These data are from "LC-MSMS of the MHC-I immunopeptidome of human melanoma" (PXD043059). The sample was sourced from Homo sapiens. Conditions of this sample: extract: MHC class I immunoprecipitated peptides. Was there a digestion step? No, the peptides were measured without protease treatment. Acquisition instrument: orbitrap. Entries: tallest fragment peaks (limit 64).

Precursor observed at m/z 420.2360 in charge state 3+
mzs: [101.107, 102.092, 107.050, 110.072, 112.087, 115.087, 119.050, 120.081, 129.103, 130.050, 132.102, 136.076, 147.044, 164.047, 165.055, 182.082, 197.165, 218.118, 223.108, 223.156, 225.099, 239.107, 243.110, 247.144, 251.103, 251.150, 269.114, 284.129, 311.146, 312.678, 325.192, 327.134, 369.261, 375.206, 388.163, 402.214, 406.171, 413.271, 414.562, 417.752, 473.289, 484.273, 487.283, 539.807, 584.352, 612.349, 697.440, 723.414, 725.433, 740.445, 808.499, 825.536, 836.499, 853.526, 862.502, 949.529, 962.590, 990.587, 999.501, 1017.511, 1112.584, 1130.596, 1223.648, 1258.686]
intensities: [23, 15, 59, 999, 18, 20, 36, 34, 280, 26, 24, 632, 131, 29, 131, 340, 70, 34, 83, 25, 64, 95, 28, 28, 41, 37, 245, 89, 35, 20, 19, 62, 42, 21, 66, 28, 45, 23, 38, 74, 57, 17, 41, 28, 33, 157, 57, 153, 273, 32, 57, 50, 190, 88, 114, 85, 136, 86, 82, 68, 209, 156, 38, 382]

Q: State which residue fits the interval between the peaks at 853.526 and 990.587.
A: Observed difference: 137.061. Matching residue: histidine (H). Residue mass: 137.059.

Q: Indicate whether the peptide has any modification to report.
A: No.

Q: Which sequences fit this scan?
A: KINREVLHSY (very high, 99%)

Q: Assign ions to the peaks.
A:
101.11 → a1
110.07 → imm. H
112.09 → imm. R-NH3
136.08 → imm. Y
182.08 → y1
223.16 → internal LH-CO
225.10 → internal HS
251.10 → y2-H2O
251.15 → internal LH
269.11 → y2
312.68 → b5-NH3++
388.16 → y3-H2O
406.17 → y3
414.56 → p-NH3+++
487.28 → b8-NH3++
723.41 → b6-NH3
740.45 → b6
825.54 → a7
836.50 → b7-NH3
853.53 → b7
962.59 → a8
990.59 → b8
999.50 → y8-H2O
1017.51 → y8
1112.58 → y9-H2O
1130.60 → y9
1258.69 → p

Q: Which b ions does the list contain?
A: b6, b7 and b8.

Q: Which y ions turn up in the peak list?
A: y1, y2, y3, y8 and y9.

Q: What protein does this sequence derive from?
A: Mitochondrial-processing peptidase subunit alpha (PMPCA, Q10713), residues 232 to 241.

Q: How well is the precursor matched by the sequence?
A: Compared with the calculated m/z (420.2349), the error amounts to +2.5 ppm.